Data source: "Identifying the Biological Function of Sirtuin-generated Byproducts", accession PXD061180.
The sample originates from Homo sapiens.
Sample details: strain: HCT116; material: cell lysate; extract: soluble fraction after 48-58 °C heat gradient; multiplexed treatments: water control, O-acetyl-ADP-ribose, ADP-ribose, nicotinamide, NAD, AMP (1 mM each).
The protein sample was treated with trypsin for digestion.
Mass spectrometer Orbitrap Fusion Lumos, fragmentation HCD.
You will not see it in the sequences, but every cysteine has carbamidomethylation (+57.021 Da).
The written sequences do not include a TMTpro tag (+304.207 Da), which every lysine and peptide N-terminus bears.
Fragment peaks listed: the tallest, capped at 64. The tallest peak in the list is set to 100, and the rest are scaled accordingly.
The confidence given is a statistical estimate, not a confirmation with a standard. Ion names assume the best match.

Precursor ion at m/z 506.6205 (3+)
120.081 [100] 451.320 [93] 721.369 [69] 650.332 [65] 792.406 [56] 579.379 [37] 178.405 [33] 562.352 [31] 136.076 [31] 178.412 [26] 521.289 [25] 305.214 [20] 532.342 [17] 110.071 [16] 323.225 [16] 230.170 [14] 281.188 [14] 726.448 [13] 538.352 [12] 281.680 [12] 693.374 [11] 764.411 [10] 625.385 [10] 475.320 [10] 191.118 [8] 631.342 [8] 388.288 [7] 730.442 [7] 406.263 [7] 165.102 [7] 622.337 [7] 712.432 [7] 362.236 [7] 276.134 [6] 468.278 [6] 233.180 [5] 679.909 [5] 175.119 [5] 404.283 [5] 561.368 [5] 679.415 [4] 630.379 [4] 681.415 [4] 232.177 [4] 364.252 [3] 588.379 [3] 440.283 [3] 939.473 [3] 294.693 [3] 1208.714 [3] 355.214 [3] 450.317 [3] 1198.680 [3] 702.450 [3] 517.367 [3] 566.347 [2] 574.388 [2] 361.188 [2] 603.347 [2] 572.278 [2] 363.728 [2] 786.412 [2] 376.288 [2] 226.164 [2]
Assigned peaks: y1 451.320 | y1(2+) 226.164 | y2 579.379 | y3 726.448 | y3(2+) 363.728 | b1 406.263 | b2 521.289 | b3 650.332 | b4 721.369 | b5 792.406 | b6 939.473 | y2-H2O 561.368 | y2-NH3 562.352 | y2-NH3(2+) 281.680 | y3-NH3(2+) 355.214 | a3 622.337 | a4 693.374 | a5 764.411 | internal FQ 276.134 | imm(F) 120.081 | intact tag 305.214
Possible identities:
1. TDEAAFQK: 0.99
Mods: only the fixed ones
Chemical formula: C55[13C]14H110N12[15N]4O21
Monoisotopic mass: 1516.8383 Da
Precursor mass error: +0.9 ppm
Intensity explained: 63%
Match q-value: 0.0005
Protein match: Protein S100-A4 (S100A4, P26447)
Location: 50-57
Taxon: Homo sapiens
Neutral mass: 1516.840 Da
Stretches of unproven order: none